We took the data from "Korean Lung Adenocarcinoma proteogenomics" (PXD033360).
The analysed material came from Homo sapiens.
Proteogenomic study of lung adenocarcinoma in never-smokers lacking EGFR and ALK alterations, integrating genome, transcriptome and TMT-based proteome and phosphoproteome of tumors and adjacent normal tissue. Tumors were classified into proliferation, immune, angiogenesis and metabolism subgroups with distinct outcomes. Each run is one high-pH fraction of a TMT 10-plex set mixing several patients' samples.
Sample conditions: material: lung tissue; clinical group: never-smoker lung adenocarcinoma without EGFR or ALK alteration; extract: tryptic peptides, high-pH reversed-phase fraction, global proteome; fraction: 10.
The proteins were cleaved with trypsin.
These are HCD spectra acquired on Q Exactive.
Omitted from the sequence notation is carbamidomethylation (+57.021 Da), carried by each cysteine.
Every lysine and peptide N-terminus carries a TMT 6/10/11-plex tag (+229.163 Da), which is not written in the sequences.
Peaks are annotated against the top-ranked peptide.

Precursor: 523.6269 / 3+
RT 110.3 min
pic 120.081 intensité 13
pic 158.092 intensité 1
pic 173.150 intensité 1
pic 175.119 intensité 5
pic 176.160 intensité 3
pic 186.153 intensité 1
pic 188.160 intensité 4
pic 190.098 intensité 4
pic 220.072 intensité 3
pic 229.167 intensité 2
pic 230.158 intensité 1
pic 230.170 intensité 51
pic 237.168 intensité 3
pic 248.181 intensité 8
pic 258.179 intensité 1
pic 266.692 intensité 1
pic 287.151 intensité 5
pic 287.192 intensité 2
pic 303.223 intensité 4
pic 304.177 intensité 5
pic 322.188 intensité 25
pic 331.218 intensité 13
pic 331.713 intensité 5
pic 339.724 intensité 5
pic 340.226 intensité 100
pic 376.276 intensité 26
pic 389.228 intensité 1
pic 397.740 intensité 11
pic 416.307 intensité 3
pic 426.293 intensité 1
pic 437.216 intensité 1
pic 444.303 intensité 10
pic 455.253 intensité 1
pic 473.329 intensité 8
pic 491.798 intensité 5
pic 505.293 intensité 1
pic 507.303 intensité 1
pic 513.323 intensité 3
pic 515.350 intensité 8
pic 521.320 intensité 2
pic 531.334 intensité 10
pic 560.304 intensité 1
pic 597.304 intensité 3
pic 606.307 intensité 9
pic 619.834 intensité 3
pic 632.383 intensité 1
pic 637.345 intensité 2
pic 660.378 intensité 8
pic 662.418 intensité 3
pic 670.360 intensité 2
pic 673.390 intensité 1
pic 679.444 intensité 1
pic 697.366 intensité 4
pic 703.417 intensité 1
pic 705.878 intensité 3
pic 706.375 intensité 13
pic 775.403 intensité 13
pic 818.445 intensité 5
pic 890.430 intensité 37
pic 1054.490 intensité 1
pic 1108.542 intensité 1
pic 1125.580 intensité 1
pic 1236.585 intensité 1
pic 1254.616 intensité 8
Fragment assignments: 120.08 -> imm. F | 230.17 -> tag ion | 258.18 -> y2-17^2+ | 266.69 -> y2^2+ | 303.22 -> a1 | 304.18 -> internal FR | 331.22 -> b1 | 331.71 -> y3-17^2+ | 340.23 -> y3^2+ | 376.28 -> y1 | 389.23 -> y4-17^2+ | 397.74 -> y4^2+ | 416.31 -> a2 | 426.29 -> b2-18 | 444.30 -> b2 | 455.25 -> y5^2+ | 513.32 -> b3-18 | 515.35 -> y2-17 | 531.33 -> b3 | 597.30 -> b8^2+ | 619.83 -> y8^2+ | 632.38 -> a4 | 660.38 -> b4 | 662.42 -> y3-17 | 679.44 -> y3 | 775.40 -> b5 | 890.43 -> b6 | 1108.54 -> y7-17 | 1125.58 -> y7
Suggested sequence: TLSEDDFRK
Certainty: 99%
Alternative assignments: none
PTMs: only the fixed ones | Chemical formula: C63[13C]8H115N15[15N]2O22 | Monoisotopic mass: 1567.8612 Da | Precursor mass error: -1.5 ppm | Explained intensity: 70% | Bonds covered: 8 of 8 | Protein match: Sodium channel protein type 7 subunit alpha (SCN7A, Q01118) | Taxon: Homo sapiens | Measured neutral mass: 1567.859 Da | Residues the ladder does not order: none